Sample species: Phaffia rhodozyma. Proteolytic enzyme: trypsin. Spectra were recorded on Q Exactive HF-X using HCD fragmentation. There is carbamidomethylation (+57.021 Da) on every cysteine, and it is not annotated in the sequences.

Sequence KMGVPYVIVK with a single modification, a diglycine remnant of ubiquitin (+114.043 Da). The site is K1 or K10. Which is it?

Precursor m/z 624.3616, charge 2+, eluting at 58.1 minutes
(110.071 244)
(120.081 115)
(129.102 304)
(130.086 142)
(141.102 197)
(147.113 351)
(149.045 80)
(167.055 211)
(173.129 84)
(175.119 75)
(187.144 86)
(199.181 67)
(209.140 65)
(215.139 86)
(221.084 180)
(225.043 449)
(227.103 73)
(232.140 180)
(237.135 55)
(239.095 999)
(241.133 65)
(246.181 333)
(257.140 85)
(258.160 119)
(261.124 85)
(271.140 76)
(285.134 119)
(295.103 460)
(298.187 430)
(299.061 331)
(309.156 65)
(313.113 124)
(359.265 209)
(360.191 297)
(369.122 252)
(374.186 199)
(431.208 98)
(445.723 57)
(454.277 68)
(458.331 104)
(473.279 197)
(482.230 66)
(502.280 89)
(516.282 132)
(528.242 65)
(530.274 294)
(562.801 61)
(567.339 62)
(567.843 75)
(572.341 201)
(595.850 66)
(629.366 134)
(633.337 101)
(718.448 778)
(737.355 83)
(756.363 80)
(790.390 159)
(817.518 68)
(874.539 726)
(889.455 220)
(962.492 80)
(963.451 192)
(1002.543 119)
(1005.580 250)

Localized to K1: K(gg)MGVPYVIVK. y1 at 147.113, y6 at 718.448 and y8 at 874.539 will fit K1 but will not fit K10.

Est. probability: 99%
Peak annotations: [(129.102, "y1-H2O"), (130.086, "y1-NH3"), (147.113, "y1"), (246.181, "y2"), (359.265, "y3"), (360.191, "internal VPY"), (374.186, "b2"), (431.208, "b3"), (458.331, "y4"), (473.279, "internal PYVI"), (502.280, "a4"), (530.274, "b4"), (572.341, "internal PYVIV"), (718.448, "y6"), (790.390, "b6"), (817.518, "y7"), (874.539, "y8"), (889.455, "b7"), (1002.543, "b8"), (1005.580, "y9")]